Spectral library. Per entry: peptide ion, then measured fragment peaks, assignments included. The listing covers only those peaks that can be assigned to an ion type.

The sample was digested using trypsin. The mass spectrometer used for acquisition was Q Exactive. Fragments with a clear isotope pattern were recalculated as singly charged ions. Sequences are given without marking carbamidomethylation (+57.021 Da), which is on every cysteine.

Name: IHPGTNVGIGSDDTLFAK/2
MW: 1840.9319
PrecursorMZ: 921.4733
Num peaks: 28
110.071 49 immonium H
120.080 21 immonium F
127.087 3 int PG-28
129.102 19 y1-18
130.086 7 y1-17
147.112 21 y1
155.081 8 int PG
200.138 5 y2-18
218.149 18 y2
223.154 28 a2
238.118 3 int PGT-18
251.149 100 b2
256.128 9 int PGT
365.216 22 y3
370.170 19 int PGTN
469.239 19 int PGTNV
478.301 3 y4
526.261 4 int PGTNVG
579.349 13 y5
632.300 3 b13^2+
682.825 4 b14^2+
896.429 4 y8
912.959 4 precursor-17^2+
953.454 30 y9
1123.560 40 y11
1573.773 16 y16-18
1574.756 4 y16-17
1591.804 16 y16
Certainty: 0.99